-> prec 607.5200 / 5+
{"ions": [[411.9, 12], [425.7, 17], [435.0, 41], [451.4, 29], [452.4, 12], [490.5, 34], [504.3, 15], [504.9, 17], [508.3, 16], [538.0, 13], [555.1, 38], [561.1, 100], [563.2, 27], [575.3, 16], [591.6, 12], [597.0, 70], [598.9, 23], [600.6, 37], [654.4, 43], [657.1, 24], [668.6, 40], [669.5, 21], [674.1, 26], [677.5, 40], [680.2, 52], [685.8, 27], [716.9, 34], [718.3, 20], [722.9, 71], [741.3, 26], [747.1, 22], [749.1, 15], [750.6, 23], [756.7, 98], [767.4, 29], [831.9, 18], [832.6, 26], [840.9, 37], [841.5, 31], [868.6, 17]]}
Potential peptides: {"(tmtpro)-YADLTEDQLPSC(cam)ESLK(tmtpro)DTIAR": 0.99}
Modifications: a TMTpro tag on the N-terminus, carbamidomethylation on C12 and a TMTpro tag on K16
Monoisotopic mass: 3032.5622 Da
Order not shown by the fragments: Y1-D3, E6-Q8, P10-S11, C12-L15, D17-R21
Marked peaks: y5 = 575.3 | y6^2 = 504.3 | y10^2 = 749.1 | y12^2 = 840.9 | y13^3 = 598.9 | y16^3 = 722.9 | y17^3 = 756.7 | b3 = 654.4 | b4 = 767.4 | b5 = 868.6 | y12^3 or y7^2 = 561.1

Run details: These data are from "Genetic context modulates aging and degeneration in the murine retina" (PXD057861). Derived from Mus musculus. Sample details: material: retina; mixed conditions: nine mouse strains at 4, 12 and 18 months, both sexes, plus pooled carrier channel. For digestion, trypsin was used. The instrument in this experiment was Orbitrap Eclipse; ions were fragmented by CID. Fragment m/z values are accurate only to about 0.5.